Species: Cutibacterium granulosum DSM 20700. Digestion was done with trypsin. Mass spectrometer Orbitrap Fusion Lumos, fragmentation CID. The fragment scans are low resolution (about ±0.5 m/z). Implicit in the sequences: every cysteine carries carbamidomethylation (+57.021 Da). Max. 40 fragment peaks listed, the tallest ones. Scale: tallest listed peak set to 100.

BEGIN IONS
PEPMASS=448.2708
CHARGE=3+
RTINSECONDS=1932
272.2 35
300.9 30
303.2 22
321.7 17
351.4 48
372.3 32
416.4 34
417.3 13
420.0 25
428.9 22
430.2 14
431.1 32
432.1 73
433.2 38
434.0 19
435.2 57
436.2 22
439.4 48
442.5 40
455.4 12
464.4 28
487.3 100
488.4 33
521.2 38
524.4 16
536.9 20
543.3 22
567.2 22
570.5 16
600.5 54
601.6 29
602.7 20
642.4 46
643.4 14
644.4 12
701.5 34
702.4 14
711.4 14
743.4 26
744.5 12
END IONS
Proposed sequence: KPTSEVTIALVGK 99%
Mods: none
Chemical formula: C60H107N15O19
Share of listed intensity explained: 64%
Cleavages seen: 7 of 12
Source protein: CTP synthase (pyrG, U1GHT5)
Protein positions: 281-293
Residues whose order the peaks leave open: K1-E5, G12-K13
Peak assignments: [(487.3, "y5"), (600.5, "y6"), (351.4, "y7^2+"), (642.4, "b6"), (442.5, "parent-H2O^3+"), (521.2, "b10^2+"), (272.2, "b5^2+"), (701.5, "y7"), (416.4, "y4"), (488.4, "y5 iso1"), (372.3, "b7^2+"), (300.9, "y6^2+"), (464.4, "b9^2+"), (743.4, "b7"), (420.0, "b8-H2O^2+"), (428.9, "b8^2+"), (543.3, "b5"), (303.2, "y3"), (321.7, "b6^2+"), (570.5, "b11^2+"), (643.4, "b6 iso1"), (702.4, "y7 iso1"), (417.3, "y4 iso1"), (455.4, "b9-H2O^2+"), (744.5, "b7 iso1")]